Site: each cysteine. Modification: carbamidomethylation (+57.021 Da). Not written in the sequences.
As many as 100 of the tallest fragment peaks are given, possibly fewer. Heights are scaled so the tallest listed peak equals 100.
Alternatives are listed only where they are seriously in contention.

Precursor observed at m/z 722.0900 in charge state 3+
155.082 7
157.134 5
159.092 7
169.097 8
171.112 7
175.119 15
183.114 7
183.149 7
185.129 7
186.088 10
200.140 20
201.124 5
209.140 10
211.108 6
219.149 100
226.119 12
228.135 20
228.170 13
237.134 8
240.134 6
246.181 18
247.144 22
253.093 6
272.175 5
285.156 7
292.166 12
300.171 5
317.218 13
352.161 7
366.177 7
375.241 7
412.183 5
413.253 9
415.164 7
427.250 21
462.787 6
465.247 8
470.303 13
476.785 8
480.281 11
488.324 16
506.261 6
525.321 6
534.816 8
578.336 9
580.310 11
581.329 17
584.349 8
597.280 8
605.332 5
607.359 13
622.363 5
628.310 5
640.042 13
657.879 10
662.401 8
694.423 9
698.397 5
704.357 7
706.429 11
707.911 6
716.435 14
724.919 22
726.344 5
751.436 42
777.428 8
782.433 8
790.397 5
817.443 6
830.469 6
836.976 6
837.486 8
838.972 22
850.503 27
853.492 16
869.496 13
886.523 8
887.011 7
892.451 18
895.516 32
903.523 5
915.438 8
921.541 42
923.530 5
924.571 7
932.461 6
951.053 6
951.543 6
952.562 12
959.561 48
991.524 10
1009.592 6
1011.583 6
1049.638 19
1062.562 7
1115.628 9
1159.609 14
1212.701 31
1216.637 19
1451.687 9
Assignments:
m/z 246.181: y2 +VK
m/z 317.218: y3 +A
m/z 480.281: y4 +Y
m/z 581.329: y5 +T
m/z 751.436: y7 +GL
m/z 850.503: y8 +V
m/z 921.541: y9 +A
m/z 1049.638: y10 +K
m/z 525.321: y10++
m/z 1212.701: y11 +Y
m/z 724.919: y13++ +HV
m/z 782.433: y14++ +D
m/z 838.972: y15++ +L
m/z 895.516: y16++ +L
m/z 959.561: y17++ +K
m/z 640.042: y17+++
m/z 247.144: b2 +FV
m/z 375.241: b3 +K
m/z 488.324: b4 +L
m/z 716.435: b6 +LD
m/z 853.492: b7 +H
m/z 427.250: b7++
m/z 952.562: b8 +V
m/z 476.785: b8++
m/z 1115.628: b9 +Y
m/z 622.363: b10++ +K
m/z 657.879: b11++ +A
m/z 228.170: y2-H2O
m/z 903.523: y9-H2O
m/z 219.149: a2
m/z 924.571: a8
m/z 171.112: internal AV
m/z 200.140: internal KA
m/z 209.140: internal HV-CO
m/z 228.135: internal AVG
m/z 237.134: internal HV
m/z 253.093: internal DH
m/z 292.166: internal YK
m/z 352.161: internal DHV
m/z 366.177: internal LDH
m/z 465.247: internal LDHV
First choice: FVKLLDHVYKAVGLTYAVK
Assignment confidence: almost certain
PTMs: none; Molecular formula: C105H166N24O25; Monoisotopic mass: 2163.2456 Da; Matched intensity: 61%; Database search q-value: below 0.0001; From protein: Threonine--tRNA ligase (thrS, Q1D6E3); Protein positions: 408-426; Species: Myxococcus xanthus; Observed mass: 2163.248 Da; Residues the ladder does not order: F1-V2, G13-L14, V18-K19

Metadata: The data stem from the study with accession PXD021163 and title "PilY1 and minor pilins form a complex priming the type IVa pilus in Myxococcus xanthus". The sample derives from Myxococcus xanthus DK 1622. The sample: strain: DK1622 derivative. Enzymatic digestion was performed using trypsin. Measured on Q Exactive.